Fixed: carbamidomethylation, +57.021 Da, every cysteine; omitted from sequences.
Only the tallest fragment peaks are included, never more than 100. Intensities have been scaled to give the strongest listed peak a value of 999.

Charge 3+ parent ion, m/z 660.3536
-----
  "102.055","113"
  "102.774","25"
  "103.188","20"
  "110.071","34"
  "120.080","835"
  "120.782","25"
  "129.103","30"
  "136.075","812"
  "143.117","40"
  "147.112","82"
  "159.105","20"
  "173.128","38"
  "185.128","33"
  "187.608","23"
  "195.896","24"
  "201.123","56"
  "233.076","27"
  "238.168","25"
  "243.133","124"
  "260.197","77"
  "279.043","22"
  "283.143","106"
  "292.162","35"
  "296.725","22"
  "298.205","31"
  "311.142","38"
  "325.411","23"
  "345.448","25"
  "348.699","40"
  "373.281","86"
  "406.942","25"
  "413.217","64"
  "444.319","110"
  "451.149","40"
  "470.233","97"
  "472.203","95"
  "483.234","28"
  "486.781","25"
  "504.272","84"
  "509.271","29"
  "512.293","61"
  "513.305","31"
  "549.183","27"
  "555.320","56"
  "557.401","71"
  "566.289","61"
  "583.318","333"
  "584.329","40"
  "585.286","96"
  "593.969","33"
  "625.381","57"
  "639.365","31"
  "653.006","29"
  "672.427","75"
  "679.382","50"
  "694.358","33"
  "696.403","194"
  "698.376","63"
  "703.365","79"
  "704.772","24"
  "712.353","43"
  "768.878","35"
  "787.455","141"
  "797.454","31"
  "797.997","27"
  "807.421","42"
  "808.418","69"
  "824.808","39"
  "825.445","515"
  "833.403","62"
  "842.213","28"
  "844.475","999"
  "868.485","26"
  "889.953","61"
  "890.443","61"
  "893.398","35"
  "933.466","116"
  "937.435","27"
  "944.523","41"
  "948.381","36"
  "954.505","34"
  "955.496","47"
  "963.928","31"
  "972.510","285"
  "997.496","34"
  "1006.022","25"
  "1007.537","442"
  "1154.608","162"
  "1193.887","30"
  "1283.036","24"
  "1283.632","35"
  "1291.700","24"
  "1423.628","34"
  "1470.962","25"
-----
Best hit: [Acetyl]-KNQGILEFYGDDIALLK, 99%
Modifications: acetylation on the N-terminus; Elemental formula: C91H143N21O28; Matched intensity: 72%; Protein: Complement C2 (C2, P06681); Precursor neutral mass: 1978.039 Da; Order not shown by the fragments: K1-Q3
Ions assigned: 147.112 is y1 +K, 260.197 is y2 +L, 373.281 is y3 +L, 444.319 is y4 +A, 557.401 is y5 +I, 672.427 is y6 +D, 787.455 is y7 +D, 844.475 is y8 +G, 1007.537 is y9 +Y, 504.272 is y9 2+, 1154.608 is y10 +F, 413.217 is b3 +[Acetyl]-KNQ, 470.233 is b4 +G, 583.318 is b5 +I, 292.162 is b5 2+, 696.403 is b6 +L, 825.445 is b7 +E, 972.510 is b8 +F, 129.103 is y1-H2O, 566.289 is b5-NH3, 679.382 is b6-NH3, 808.418 is b7-NH3, 954.505 is b8-H2O, 955.496 is b8-NH3, 143.117 is a1, 555.320 is a5, 797.454 is a7, 944.523 is a8, 185.128 is internal IA, 243.133 is internal LE, 102.055 is E immonium, 120.080 is F immonium, 136.075 is Y immonium

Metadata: Species sampled: Homo sapiens. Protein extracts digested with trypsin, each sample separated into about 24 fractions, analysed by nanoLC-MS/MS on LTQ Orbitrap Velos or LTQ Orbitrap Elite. The protease used was trypsin. MS/MS fragmentation: HCD.